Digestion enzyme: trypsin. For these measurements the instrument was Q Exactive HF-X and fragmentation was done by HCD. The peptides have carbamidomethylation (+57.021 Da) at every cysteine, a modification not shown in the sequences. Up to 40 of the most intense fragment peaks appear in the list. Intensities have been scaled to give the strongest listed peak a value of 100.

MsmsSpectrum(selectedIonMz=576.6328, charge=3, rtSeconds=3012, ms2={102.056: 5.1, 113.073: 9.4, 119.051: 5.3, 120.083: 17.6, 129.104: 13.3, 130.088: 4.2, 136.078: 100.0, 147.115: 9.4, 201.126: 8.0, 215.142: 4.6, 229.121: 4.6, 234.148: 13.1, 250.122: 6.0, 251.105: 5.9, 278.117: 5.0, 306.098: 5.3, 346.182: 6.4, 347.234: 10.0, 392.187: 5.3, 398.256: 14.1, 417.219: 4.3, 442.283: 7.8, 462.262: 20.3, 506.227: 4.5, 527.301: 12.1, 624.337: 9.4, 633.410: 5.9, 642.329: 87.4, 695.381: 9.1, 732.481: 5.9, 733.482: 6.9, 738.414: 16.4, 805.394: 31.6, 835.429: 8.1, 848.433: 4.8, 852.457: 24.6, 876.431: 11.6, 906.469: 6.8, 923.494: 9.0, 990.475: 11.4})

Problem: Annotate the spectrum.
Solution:
147.115: y1 +K
234.148: y2 +S
347.234: y3 +L
462.262: y4 +D
738.414: y6 +YI
852.457: y7 +N
923.494: y8 +A
398.256: b4
527.301: b5 +E
642.329: b6 +D
805.394: b7 +Y
876.431: b8 +A
990.475: b9 +N
129.104: y1-H2O
130.088: y1-NH3
835.429: y7-NH3
906.469: y8-NH3
848.433: a8
201.126: internal LS
229.121: internal ID
250.122: internal NY-CO
278.117: internal NY
392.187: internal YID
506.227: internal NYID
102.056: imm(E)
136.078: imm(Y)

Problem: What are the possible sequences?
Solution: RAGLEDYANYIDLSK
Confidence: very strong